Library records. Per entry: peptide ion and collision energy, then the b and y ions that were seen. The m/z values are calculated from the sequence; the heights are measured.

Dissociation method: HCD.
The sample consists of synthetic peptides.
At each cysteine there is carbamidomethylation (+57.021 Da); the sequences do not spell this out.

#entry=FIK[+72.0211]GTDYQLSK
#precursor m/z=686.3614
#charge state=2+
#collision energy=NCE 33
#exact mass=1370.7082
m/z = 147.113; abundance = 54; ann = y1
m/z = 234.145; abundance = 28; ann = y2
m/z = 261.160; abundance = 24; ann = b2
m/z = 347.229; abundance = 25; ann = y3
m/z = 461.276; abundance = 22; ann = b3
m/z = 475.287; abundance = 14; ann = y4
m/z = 556.285; abundance = 19; ann = y9^2
m/z = 612.827; abundance = 4; ann = y10^2
m/z = 638.351; abundance = 29; ann = y5
m/z = 753.378; abundance = 12; ann = y6
m/z = 854.425; abundance = 20; ann = y7
m/z = 911.447; abundance = 100; ann = y8
m/z = 1111.563; abundance = 86; ann = y9
m/z = 1224.647; abundance = 3; ann = y10

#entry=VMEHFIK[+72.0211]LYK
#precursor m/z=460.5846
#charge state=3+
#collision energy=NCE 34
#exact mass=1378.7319
m/z = 147.113; abundance = 65; ann = y1
m/z = 231.116; abundance = 5; ann = b2
m/z = 310.176; abundance = 82; ann = y2
m/z = 423.260; abundance = 43; ann = y3
m/z = 497.218; abundance = 7; ann = b4
m/z = 510.797; abundance = 81; ann = y7^2
m/z = 575.319; abundance = 5; ann = y8^2
m/z = 623.376; abundance = 59; ann = y4
m/z = 640.839; abundance = 14; ann = y9^2
m/z = 644.286; abundance = 10; ann = b5
m/z = 736.460; abundance = 61; ann = y5
m/z = 757.370; abundance = 8; ann = b6
m/z = 883.529; abundance = 100; ann = y6
m/z = 1020.588; abundance = 23; ann = y7
m/z = 1149.630; abundance = 4; ann = y8

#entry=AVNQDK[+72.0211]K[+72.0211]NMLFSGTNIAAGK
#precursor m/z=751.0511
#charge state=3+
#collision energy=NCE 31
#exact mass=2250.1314
m/z = 138.089; abundance = 1; ann = y3^2
m/z = 147.113; abundance = 21; ann = y1
m/z = 171.113; abundance = 31; ann = b2
m/z = 204.134; abundance = 32; ann = y2
m/z = 275.171; abundance = 40; ann = y3
m/z = 285.156; abundance = 17; ann = b3
m/z = 287.171; abundance = 6; ann = y6^2
m/z = 346.208; abundance = 56; ann = y4
m/z = 366.206; abundance = 1; ann = y8^2
m/z = 413.214; abundance = 7; ann = b4
m/z = 459.293; abundance = 16; ann = y5
m/z = 464.740; abundance = 18; ann = b7^2
m/z = 483.256; abundance = 7; ann = y10^2
m/z = 521.762; abundance = 39; ann = b8^2
m/z = 528.241; abundance = 22; ann = b5
m/z = 573.336; abundance = 9; ann = y6
m/z = 587.282; abundance = 37; ann = b9^2
m/z = 605.318; abundance = 3; ann = y12^2
m/z = 728.357; abundance = 26; ann = b6
m/z = 731.405; abundance = 64; ann = y8
m/z = 760.874; abundance = 1; ann = b12^2
m/z = 818.437; abundance = 87; ann = y9
m/z = 862.456; abundance = 1; ann = y15^2
m/z = 896.930; abundance = 1; ann = b15^2
m/z = 928.473; abundance = 70; ann = b7
m/z = 953.472; abundance = 4; ann = b16^2
m/z = 965.505; abundance = 100; ann = y10
m/z = 983.999; abundance = 1; ann = y17^2
m/z = 988.991; abundance = 3; ann = b17^2
m/z = 1042.516; abundance = 31; ann = b8
m/z = 1078.589; abundance = 41; ann = y11
m/z = 1173.557; abundance = 29; ann = b9
m/z = 1209.630; abundance = 1; ann = y12
m/z = 1286.641; abundance = 7; ann = b10
m/z = 1323.673; abundance = 2; ann = y13
m/z = 1523.789; abundance = 1; ann = y14

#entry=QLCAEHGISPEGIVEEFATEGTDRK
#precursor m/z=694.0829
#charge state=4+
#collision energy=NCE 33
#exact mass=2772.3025
m/z = 147.113; abundance = 16; ann = y1
m/z = 242.150; abundance = 15; ann = b2
m/z = 288.659; abundance = 5; ann = y5^2
m/z = 303.214; abundance = 41; ann = y2
m/z = 353.180; abundance = 7; ann = y6^2
m/z = 398.674; abundance = 7; ann = b7^2
m/z = 403.704; abundance = 24; ann = y7^2
m/z = 418.241; abundance = 6; ann = y3
m/z = 439.222; abundance = 16; ann = y8^2
m/z = 455.216; abundance = 5; ann = b8^2
m/z = 512.757; abundance = 11; ann = y9^2
m/z = 519.289; abundance = 9; ann = y4
m/z = 576.310; abundance = 82; ann = y5
m/z = 577.278; abundance = 15; ann = y10^2
m/z = 593.292; abundance = 16; ann = y16^3
m/z = 640.290; abundance = 23; ann = b12^2
m/z = 641.799; abundance = 24; ann = y11^2
m/z = 691.333; abundance = 38; ann = y12^2
m/z = 696.832; abundance = 11; ann = b13^2
m/z = 705.353; abundance = 40; ann = y6
m/z = 746.367; abundance = 6; ann = b14^2
m/z = 747.875; abundance = 6; ann = y13^2
m/z = 776.386; abundance = 27; ann = y14^2
m/z = 791.384; abundance = 6; ann = y22^3
m/z = 796.341; abundance = 5; ann = b7
m/z = 806.400; abundance = 100; ann = y7
m/z = 840.907; abundance = 14; ann = y15^2
m/z = 844.727; abundance = 10; ann = y23^3
m/z = 877.437; abundance = 82; ann = y8
m/z = 889.434; abundance = 41; ann = y16^2
m/z = 909.425; abundance = 10; ann = b8
m/z = 932.950; abundance = 15; ann = y17^2
m/z = 996.457; abundance = 12; ann = b9
m/z = 1024.506; abundance = 52; ann = y9
m/z = 1153.548; abundance = 34; ann = y10
m/z = 1279.574; abundance = 6; ann = b12
m/z = 1282.591; abundance = 46; ann = y11
m/z = 1381.659; abundance = 30; ann = y12

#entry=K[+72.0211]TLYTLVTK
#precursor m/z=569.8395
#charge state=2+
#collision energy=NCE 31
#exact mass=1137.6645
m/z = 147.113; abundance = 57; ann = y1
m/z = 248.160; abundance = 75; ann = y2
m/z = 302.171; abundance = 39; ann = b2
m/z = 347.229; abundance = 17; ann = y3
m/z = 415.255; abundance = 28; ann = b3
m/z = 460.313; abundance = 15; ann = y4
m/z = 679.366; abundance = 8; ann = b5
m/z = 724.424; abundance = 31; ann = y6
m/z = 792.450; abundance = 2; ann = b6
m/z = 837.508; abundance = 100; ann = y7
m/z = 938.556; abundance = 30; ann = y8

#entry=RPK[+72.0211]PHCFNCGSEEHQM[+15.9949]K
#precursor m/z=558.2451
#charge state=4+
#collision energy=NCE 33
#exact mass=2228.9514
m/z = 147.113; abundance = 33; ann = y1
m/z = 227.642; abundance = 49; ann = b3^2
m/z = 254.161; abundance = 28; ann = b2
m/z = 280.136; abundance = 29; ann = y4^2
m/z = 294.148; abundance = 26; ann = y2
m/z = 344.698; abundance = 57; ann = b5^2
m/z = 422.207; abundance = 29; ann = y3
m/z = 454.277; abundance = 75; ann = b3
m/z = 688.308; abundance = 34; ann = y5
m/z = 688.389; abundance = 100; ann = b5
m/z = 961.404; abundance = 41; ann = y8

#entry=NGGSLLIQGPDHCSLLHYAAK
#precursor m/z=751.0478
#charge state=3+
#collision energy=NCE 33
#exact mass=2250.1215
m/z = 147.113; abundance = 47; ann = y1
m/z = 218.150; abundance = 100; ann = y2
m/z = 229.093; abundance = 41; ann = b3
m/z = 289.187; abundance = 2; ann = y3
m/z = 429.209; abundance = 3; ann = b5
m/z = 452.250; abundance = 1; ann = y4
m/z = 542.293; abundance = 2; ann = b6
m/z = 655.377; abundance = 3; ann = b7
m/z = 702.393; abundance = 2; ann = y6
m/z = 902.509; abundance = 18; ann = y8

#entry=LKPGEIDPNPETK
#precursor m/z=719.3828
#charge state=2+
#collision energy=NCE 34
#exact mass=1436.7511
m/z = 147.113; abundance = 8; ann = y1
m/z = 242.186; abundance = 16; ann = b2
m/z = 248.160; abundance = 18; ann = y2
m/z = 343.179; abundance = 1; ann = y6^2
m/z = 377.203; abundance = 1; ann = y3
m/z = 474.256; abundance = 26; ann = y4
m/z = 588.299; abundance = 4; ann = y5
m/z = 598.793; abundance = 58; ann = y11^2
m/z = 662.841; abundance = 7; ann = y12^2
m/z = 685.352; abundance = 100; ann = y6
m/z = 753.414; abundance = 3; ann = b7
m/z = 800.378; abundance = 20; ann = y7
m/z = 913.463; abundance = 13; ann = y8
m/z = 964.510; abundance = 4; ann = b9
m/z = 1042.505; abundance = 7; ann = y9
m/z = 1099.527; abundance = 26; ann = y10
m/z = 1190.605; abundance = 3; ann = b11
m/z = 1196.579; abundance = 79; ann = y11

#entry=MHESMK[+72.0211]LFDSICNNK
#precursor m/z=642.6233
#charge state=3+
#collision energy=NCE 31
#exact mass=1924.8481
m/z = 131.081; abundance = 3; ann = y2^2
m/z = 147.113; abundance = 13; ann = y1
m/z = 188.103; abundance = 1; ann = y3^2
m/z = 261.156; abundance = 28; ann = y2
m/z = 269.107; abundance = 38; ann = b2
m/z = 375.199; abundance = 34; ann = y3
m/z = 398.149; abundance = 38; ann = b3
m/z = 408.673; abundance = 34; ann = b6^2
m/z = 465.215; abundance = 13; ann = b7^2
m/z = 485.181; abundance = 28; ann = b4
m/z = 538.749; abundance = 2; ann = b8^2
m/z = 616.222; abundance = 45; ann = b5
m/z = 655.824; abundance = 1; ann = y10^2
m/z = 696.320; abundance = 2; ann = b11^2
m/z = 764.860; abundance = 27; ann = y12^2
m/z = 816.338; abundance = 100; ann = b6
m/z = 929.422; abundance = 61; ann = b7
m/z = 1076.490; abundance = 8; ann = b8
m/z = 1191.517; abundance = 6; ann = b9
m/z = 1278.549; abundance = 3; ann = b10
m/z = 1391.633; abundance = 1; ann = b11

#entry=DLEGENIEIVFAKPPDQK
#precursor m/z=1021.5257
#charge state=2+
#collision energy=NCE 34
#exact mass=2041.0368
m/z = 147.113; abundance = 5; ann = y1
m/z = 229.118; abundance = 12; ann = b2
m/z = 275.171; abundance = 5; ann = y2
m/z = 358.161; abundance = 5; ann = b3
m/z = 390.198; abundance = 2; ann = y3
m/z = 415.182; abundance = 5; ann = b4
m/z = 487.251; abundance = 10; ann = y4
m/z = 544.225; abundance = 5; ann = b5
m/z = 584.304; abundance = 100; ann = y5
m/z = 658.268; abundance = 6; ann = b6
m/z = 712.399; abundance = 13; ann = y6
m/z = 771.352; abundance = 10; ann = b7
m/z = 783.436; abundance = 6; ann = y7
m/z = 900.395; abundance = 4; ann = b8
m/z = 930.504; abundance = 16; ann = y8
m/z = 1013.479; abundance = 2; ann = b9
m/z = 1029.573; abundance = 10; ann = y9
m/z = 1142.657; abundance = 8; ann = y10
m/z = 1271.699; abundance = 9; ann = y11
m/z = 1384.783; abundance = 3; ann = y12

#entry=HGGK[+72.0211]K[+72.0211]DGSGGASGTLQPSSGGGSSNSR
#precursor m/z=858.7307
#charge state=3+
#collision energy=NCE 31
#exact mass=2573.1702
m/z = 175.119; abundance = 44; ann = y1
m/z = 195.088; abundance = 1; ann = b2
m/z = 252.109; abundance = 4; ann = b3
m/z = 262.151; abundance = 6; ann = y2
m/z = 452.225; abundance = 9; ann = b4
m/z = 496.723; abundance = 78; ann = y11^2
m/z = 513.236; abundance = 10; ann = b10^2
m/z = 548.755; abundance = 4; ann = b11^2
m/z = 560.753; abundance = 9; ann = y12^2
m/z = 607.279; abundance = 5; ann = y6
m/z = 620.781; abundance = 10; ann = b13^2
m/z = 652.341; abundance = 20; ann = b5
m/z = 664.301; abundance = 5; ann = y7
m/z = 721.322; abundance = 8; ann = y8
m/z = 775.364; abundance = 7; ann = y17^2
m/z = 791.876; abundance = 25; ann = b16^2
m/z = 808.354; abundance = 35; ann = y9
m/z = 895.386; abundance = 6; ann = y10
m/z = 911.422; abundance = 6; ann = b8
m/z = 992.439; abundance = 100; ann = y11
m/z = 1025.465; abundance = 11; ann = b10
m/z = 1096.502; abundance = 48; ann = b11
m/z = 1120.498; abundance = 17; ann = y12
m/z = 1162.042; abundance = 10; ann = y24^2
m/z = 1233.582; abundance = 8; ann = y13
m/z = 1240.555; abundance = 4; ann = b13
m/z = 1341.603; abundance = 16; ann = b14